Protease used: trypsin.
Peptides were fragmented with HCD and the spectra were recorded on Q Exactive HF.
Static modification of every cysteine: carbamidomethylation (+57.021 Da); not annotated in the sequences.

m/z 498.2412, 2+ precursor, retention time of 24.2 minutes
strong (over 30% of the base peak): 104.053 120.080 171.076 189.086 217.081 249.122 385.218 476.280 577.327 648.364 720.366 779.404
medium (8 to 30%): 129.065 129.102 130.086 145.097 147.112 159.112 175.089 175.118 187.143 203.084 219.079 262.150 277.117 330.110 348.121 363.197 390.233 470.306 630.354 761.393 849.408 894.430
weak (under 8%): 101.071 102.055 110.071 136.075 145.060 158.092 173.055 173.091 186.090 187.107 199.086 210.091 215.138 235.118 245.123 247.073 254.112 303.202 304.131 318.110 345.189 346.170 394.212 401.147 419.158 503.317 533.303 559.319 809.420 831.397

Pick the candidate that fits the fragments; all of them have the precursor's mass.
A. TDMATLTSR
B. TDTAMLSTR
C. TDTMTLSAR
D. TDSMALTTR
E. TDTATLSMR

It's A: TDMATLTSR.

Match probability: 0.99
Fragment annotation:
| m/z | ion |
|---|---|
| 104.053 | M immonium |
| 145.097 | int(AT-28) |
| 158.092 | y1-17 |
| 173.091 | int(AT) |
| 175.089 | int(MA-28) |
| 175.118 | y1 |
| 187.143 | int(TL-28) |
| 189.086 | a2 |
| 203.084 | int(MA) |
| 215.138 | int(TL) |
| 217.081 | b2 |
| 219.079 | int(DM-28) |
| 245.123 | y2-17 |
| 247.073 | int(DM) |
| 262.150 | y2 |
| 304.131 | int(MAT) |
| 318.110 | int(DMA) |
| 330.110 | b3-18 |
| 345.189 | y3-18 |
| 346.170 | y3-17 |
| 348.121 | b3 |
| 363.197 | y3 |
| 401.147 | b4-18 |
| 419.158 | b4 |
| 476.280 | y4 |
| 559.319 | y5-18 |
| 577.327 | y5 |
| 630.354 | y6-18 |
| 648.364 | y6 |
| 761.393 | y7-18 |
| 779.404 | y7 |
| 894.430 | y8 |